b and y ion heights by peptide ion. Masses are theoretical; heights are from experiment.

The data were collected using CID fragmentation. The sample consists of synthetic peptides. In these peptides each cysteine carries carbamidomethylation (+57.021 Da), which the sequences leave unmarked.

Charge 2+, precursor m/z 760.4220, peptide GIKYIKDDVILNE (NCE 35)
    262.103[19] (y2)
    299.208[5] (b3)
    375.187[20] (y3)
    462.271[14] (b4)
    467.256[2] (b8^2+)
    488.271[14] (y4)
    516.790[2] (b9^2+)
    573.332[16] (b10^2+)
    575.355[43] (b5)
    587.340[6] (y5)
    611.322[3] (y10^2+)
    629.874[25] (b11^2+)
    675.369[37] (y11^2+)
    686.895[100] (b12^2+)
    702.367[9] (y6)
    703.450[14] (b6)
    731.911[3] (y12^2+)
    817.394[3] (y7)
    818.477[8] (b7)
    933.504[12] (b8)
    945.489[23] (y8)
    1032.572[41] (b9)
    1058.573[18] (y9)
    1145.656[85] (b10)
    1221.636[31] (y10)
    1258.741[70] (b11)
    1349.731[1] (y11)

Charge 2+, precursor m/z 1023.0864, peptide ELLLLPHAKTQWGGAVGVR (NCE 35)
    356.218[5] (b3)
    469.302[8] (b4)
    515.775[5] (y10^2+)
    558.336[3] (y6)
    579.823[5] (y11^2+)
    582.386[8] (b5)
    615.357[8] (y7)
    683.871[11] (y13^2+)
    732.397[43] (y14^2+)
    788.939[8] (y15^2+)
    801.437[8] (y8)
    816.498[3] (b7)
    845.481[8] (y16^2+)
    887.535[5] (b8)
    902.023[5] (y17^2+)
    929.495[8] (y9)
    958.565[14] (y18^2+)
    1015.630[11] (b9)
    1030.543[14] (y10)
    1158.638[16] (y11)
    1229.675[16] (y12)
    1366.734[11] (y13)
    1463.787[100] (y14)
    1576.871[5] (y15)
    1803.039[11] (y17)

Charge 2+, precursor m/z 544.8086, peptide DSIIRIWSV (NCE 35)
    203.066[4] (b2)
    205.118[45] (y2)
    316.150[16] (b3)
    391.198[26] (y3)
    429.234[22] (b4)
    442.753[9] (b7^2+)
    443.779[28] (y7^2+)
    486.269[51] (b8^2+)
    487.295[23] (y8^2+)
    504.282[14] (y4)
    585.336[21] (b5)
    660.383[36] (y5)
    698.420[38] (b6)
    773.467[54] (y6)
    884.499[100] (b7)
    886.551[10] (y7)
    971.531[18] (b8)

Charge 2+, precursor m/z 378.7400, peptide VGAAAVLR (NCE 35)
    157.097[34] (b2)
    175.119[9] (y1)
    228.134[29] (b3)
    229.658[3] (y4^2+)
    288.203[20] (y2)
    299.171[39] (b4)
    300.695[22] (y6^2+)
    329.206[2] (y7^2+)
    370.208[24] (b5)
    387.271[53] (y3)
    458.309[100] (y4)
    469.277[12] (b6)
    529.346[63] (y5)
    582.361[7] (b7)
    600.383[66] (y6)
    657.404[60] (y7)

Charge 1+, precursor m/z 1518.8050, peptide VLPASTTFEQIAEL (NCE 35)
    702.367[1] (y6)
    817.445[5] (b8)
    849.435[2] (y7)
    946.488[9] (b9)
    950.483[1] (y8)
    1051.531[1] (y9)
    1074.547[36] (b10)
    1138.563[2] (y10)
    1187.631[89] (b11)
    1258.668[54] (b12)
    1306.652[57] (y12)
    1387.710[100] (b13)

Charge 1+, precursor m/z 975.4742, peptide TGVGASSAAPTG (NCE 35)
    590.278[5] (y7)
    631.305[14] (b8)
    702.342[100] (b9)
    718.337[5] (y9)
    799.394[5] (b10)
    817.405[5] (y10)
    900.442[19] (b11)

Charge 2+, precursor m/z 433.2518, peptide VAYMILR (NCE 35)
    171.113[21] (b2)
    175.119[3] (y1)
    288.203[6] (y2)
    334.176[13] (b3)
    348.199[24] (y5^2+)
    383.718[100] (y6^2+)
    401.287[13] (y3)
    465.217[4] (b4)
    532.328[19] (y4)
    578.301[4] (b5)
    691.385[4] (b6)
    695.391[86] (y5)
    766.428[9] (y6)

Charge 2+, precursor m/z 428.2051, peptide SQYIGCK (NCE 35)
    147.113[1] (y1)
    216.098[40] (b2)
    364.165[20] (y3)
    379.161[16] (b3)
    384.689[2] (y6^2+)
    477.249[21] (y4)
    492.245[6] (b4)
    640.312[100] (y5)
    709.297[2] (b6)
    768.371[2] (y6)

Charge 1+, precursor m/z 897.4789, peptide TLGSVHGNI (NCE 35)
    303.166[1] (y3)
    440.225[100] (y4)
    458.261[3] (b5)
    539.294[11] (y5)
    595.320[48] (b6)
    626.326[10] (y6)
    652.341[39] (b7)
    683.347[60] (y7)
    766.384[88] (b8)
    796.431[5] (y8)

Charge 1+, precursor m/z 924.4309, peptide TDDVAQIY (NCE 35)
    332.109[1] (b3)
    423.224[3] (y3)
    431.177[2] (b4)
    494.261[2] (y4)
    502.214[3] (b5)
    630.273[17] (b6)
    708.356[6] (y6)
    743.357[100] (b7)

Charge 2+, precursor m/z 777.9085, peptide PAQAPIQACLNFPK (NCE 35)
    244.166[3] (y2)
    297.156[12] (b3)
    368.193[19] (b4)
    391.234[4] (y3)
    465.246[1] (b5)
    505.277[4] (y4)
    578.330[3] (b6)
    594.316[10] (y10^2+)
    618.361[3] (y5)
    629.834[4] (y11^2+)
    693.864[7] (y12^2+)
    706.388[5] (b7)
    729.382[3] (y13^2+)
    849.429[12] (y7)
    937.456[2] (b9)
    977.487[10] (y8)
    1050.540[3] (b10)
    1090.571[3] (y9)
    1164.583[4] (b11)
    1187.624[100] (y10)
    1258.661[21] (y11)
    1311.651[9] (b12)
    1386.720[2] (y12)

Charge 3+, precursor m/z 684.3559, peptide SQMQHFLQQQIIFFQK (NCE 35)
    216.098[2] (b2)
    275.171[5] (y2)
    347.138[1] (b3)
    398.242[1] (y6^2+)
    422.240[27] (y3)
    436.708[2] (b7^2+)
    462.271[3] (y7^2+)
    475.197[2] (b4)
    500.737[11] (b8^2+)
    526.300[11] (y8^2+)
    564.766[27] (b9^2+)
    569.308[50] (y4)
    590.330[11] (y9^2+)
    612.256[8] (b5)
    628.796[100] (b10^2+)
    646.872[4] (y10^2+)
    720.406[2] (y11^2+)
    741.880[43] (b12^2+)
    759.324[7] (b6)
    788.935[4] (y12^2+)
    795.476[40] (y6)
    815.414[34] (b13^2+)
    852.965[4] (y13^2+)
    872.408[17] (b7)
    888.948[16] (b14^2+)
    918.485[23] (y14^2+)
    923.535[17] (y7)
    952.977[32] (b15^2+)
    1000.467[16] (b8)
    1051.594[10] (y8)
    1128.526[4] (b9)
    1179.652[1] (y9)
    1256.584[2] (b10)

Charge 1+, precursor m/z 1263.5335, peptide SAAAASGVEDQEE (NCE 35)
    405.162[1] (y3)
    516.241[4] (b7)
    520.189[2] (y4)
    615.310[21] (b8)
    649.231[7] (y5)
    744.352[20] (b9)
    748.300[5] (y6)
    805.321[22] (y7)
    859.379[27] (b10)
    892.353[49] (y8)
    963.390[37] (y9)
    987.438[41] (b11)
    1034.427[28] (y10)
    1105.464[32] (y11)
    1116.480[100] (b12)
    1176.501[1] (y12)